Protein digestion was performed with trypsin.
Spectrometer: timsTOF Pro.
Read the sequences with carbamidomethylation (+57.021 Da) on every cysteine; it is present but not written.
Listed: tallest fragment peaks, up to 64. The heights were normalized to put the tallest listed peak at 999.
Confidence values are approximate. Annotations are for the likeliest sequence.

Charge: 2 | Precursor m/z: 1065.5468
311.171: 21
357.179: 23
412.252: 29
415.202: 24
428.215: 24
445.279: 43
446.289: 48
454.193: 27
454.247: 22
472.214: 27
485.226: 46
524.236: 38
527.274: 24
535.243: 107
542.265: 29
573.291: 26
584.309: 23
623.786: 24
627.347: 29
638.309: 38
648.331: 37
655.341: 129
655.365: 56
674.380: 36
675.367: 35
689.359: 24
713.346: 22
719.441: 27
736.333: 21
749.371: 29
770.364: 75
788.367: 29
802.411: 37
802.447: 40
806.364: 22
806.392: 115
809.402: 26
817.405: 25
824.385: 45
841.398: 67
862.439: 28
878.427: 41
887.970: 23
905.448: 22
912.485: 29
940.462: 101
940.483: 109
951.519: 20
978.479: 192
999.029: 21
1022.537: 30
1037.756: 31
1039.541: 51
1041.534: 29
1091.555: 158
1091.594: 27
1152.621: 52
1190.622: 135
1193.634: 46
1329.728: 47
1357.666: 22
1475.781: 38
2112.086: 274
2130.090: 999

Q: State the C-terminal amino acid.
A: K, lysine.

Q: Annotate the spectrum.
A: 535.243 y5; 648.331 y6 +L; 749.371 y7 +T; 806.392 y8 +G; 978.479 y10 +TA; 1091.555 y11 +I; 1190.622 y12 +V; 1475.781 y15 +DAV; 357.179 b3 +ENI; 542.265 b5 +NA; 655.341 b6 +L; 770.364 b7 +D; 841.398 b8 +A; 940.483 b9 +V; 1039.541 b10 +V; 1152.621 b11 +I; 788.367 y8-H2O; 454.193 b4-NH3; 524.236 b5-H2O; 638.309 b6-NH3; 824.385 b8-NH3; 627.347 a6; 912.485 a9; 2130.090 precursor

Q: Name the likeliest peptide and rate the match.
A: ENINALDAVVITAGTLESGDK
Conf.: 95%
Other possibilities: NEINALDAVVITAGTLESGDK (5%)

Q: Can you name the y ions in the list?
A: y5, y6, y7, y8, y10, y11, y12 and y15.

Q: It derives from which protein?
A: Outer membrane cobalamin receptor protein (SAMN05444388_102490, A0A1M5JE59), residues 96 to 116.

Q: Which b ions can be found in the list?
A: b3, b5, b6, b7, b8, b9, b10 and b11.

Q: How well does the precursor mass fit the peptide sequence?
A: Theory gives m/z 1065.5499; the error is then -2.9 ppm.